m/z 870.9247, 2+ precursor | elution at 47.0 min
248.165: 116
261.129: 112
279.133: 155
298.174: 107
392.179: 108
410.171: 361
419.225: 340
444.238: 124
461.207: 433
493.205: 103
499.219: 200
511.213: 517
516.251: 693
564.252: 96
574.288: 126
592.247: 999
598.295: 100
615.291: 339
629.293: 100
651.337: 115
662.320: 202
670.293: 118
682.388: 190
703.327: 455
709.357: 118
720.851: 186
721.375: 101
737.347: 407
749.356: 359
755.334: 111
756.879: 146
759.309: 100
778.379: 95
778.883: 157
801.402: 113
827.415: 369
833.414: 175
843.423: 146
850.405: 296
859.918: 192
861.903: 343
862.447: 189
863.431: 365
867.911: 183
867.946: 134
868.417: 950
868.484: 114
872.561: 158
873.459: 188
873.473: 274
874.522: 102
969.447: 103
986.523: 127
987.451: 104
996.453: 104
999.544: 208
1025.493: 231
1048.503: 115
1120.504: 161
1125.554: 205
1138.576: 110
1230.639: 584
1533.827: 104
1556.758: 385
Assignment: SPPNDPFLGISPQDEK - 0.90
PTMs: none; Molecular formula: C77H117N19O27; Calculated mass: 1739.8366 Da; Error: -1.0 ppm; Intensity explained: 29%; Bond coverage: 7 of 15; Precursor neutral mass: 1739.835 Da; Peptide ends: one end was not made by the enzyme; Order not fixed by the main ion series: P3-D5, P6-F7, G9-I10, P12-K16
Annotation: {"internal ISP": 298.174, "b5-H2O": 493.205, "b5": 511.213, "y6": 703.327, "b7": 755.334, "y14 2+": 778.883, "y15 2+": 827.415, "b8-H2O": 850.405, "b8": 868.417, "y9": 986.523, "b11": 1125.554, "y11": 1230.639, "y14": 1556.758}

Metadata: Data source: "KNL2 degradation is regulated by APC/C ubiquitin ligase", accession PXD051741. Biological source: Arabidopsis thaliana. The sample: extract: IgG bead affinity purification, in-gel tryptic digest. The proteins had been digested by trypsin. MS instrument: maXis.